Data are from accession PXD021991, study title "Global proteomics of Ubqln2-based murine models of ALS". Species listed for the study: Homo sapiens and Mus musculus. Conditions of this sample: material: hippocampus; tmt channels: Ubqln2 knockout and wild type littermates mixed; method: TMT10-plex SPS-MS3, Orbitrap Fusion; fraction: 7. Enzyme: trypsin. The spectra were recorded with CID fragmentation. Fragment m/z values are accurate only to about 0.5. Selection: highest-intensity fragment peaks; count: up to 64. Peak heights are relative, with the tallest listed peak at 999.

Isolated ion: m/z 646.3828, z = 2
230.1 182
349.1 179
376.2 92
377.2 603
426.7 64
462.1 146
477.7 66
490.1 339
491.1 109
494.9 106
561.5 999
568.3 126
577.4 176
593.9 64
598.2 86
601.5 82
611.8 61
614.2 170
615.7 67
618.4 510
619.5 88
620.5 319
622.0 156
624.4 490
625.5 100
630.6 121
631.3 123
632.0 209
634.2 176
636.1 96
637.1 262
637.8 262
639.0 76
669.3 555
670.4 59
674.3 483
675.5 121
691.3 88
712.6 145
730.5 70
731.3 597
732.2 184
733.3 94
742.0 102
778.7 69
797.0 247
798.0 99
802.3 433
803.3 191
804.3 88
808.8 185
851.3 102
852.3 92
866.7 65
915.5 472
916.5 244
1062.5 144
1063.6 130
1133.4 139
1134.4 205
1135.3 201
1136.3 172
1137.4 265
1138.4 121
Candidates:
- [TMT6plex]-FIAIGPSTTR	98%
Calculated mass: 1290.7499 Da
Error: +0.9 ppm
Share of listed intensity explained: 43%
Bond coverage: 4 of 9
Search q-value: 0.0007
Source protein: Uroporphyrinogen-III synthase (Uros, P51163)
Explained peaks:
618.4	y6
731.3	y7 +I
802.3	y8 +A
915.5	y9 +I
490.1	b2 +[TMT6plex]-FI
674.3	b4 +AI
349.1	a1
462.1	a2
377.2	y3 or b1
561.5	y5 or b3
491.1	b2 13C
619.5	y6 13C
732.2	y7 13C
803.3	y8 13C
916.5	y9 13C